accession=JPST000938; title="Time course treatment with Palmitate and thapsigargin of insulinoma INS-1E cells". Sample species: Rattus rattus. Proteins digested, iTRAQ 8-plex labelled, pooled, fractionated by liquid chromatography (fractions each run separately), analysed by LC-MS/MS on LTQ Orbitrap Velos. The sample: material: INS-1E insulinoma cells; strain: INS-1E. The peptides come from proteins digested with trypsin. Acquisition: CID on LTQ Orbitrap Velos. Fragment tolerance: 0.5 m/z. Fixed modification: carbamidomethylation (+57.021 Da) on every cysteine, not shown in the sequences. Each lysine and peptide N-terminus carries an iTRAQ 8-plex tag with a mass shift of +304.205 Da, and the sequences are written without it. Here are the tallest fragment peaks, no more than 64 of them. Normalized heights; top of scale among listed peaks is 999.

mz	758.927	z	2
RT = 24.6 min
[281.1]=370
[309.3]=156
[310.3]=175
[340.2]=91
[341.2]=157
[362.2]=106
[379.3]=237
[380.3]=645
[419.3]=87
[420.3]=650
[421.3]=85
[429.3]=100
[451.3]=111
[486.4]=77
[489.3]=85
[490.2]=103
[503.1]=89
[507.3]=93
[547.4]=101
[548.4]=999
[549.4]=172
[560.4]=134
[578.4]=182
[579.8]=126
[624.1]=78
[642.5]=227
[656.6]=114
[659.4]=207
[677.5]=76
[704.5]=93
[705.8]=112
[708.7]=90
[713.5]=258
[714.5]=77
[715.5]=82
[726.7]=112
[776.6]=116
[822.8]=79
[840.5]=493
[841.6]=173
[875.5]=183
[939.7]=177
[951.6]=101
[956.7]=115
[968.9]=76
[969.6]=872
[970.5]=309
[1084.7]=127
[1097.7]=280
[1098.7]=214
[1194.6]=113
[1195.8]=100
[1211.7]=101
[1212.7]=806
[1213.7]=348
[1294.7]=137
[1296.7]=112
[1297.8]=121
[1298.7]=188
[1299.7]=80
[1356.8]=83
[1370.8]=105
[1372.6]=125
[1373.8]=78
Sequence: DSAYVEPK
ID confidence: 0.99
Other possibilities: none
Formula: C54[13C]14H109N15[15N]2O21
Bond coverage: 7 of 7
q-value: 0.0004
Residues the ladder does not order: none
Ions assigned:
420.3: b1
421.3: b1 13C
451.3: y1
489.3: b2-H2O
507.3: b2
548.4: y2
549.4: y2 13C
560.4: b3-H2O
578.4: b3
677.5: y3
713.5: a4
776.6: y4
840.5: b5
841.6: b5 13C
939.7: y5
951.6: b6-H2O
969.6: b6
970.5: b6 13C
1097.7: y7
1098.7: y7 13C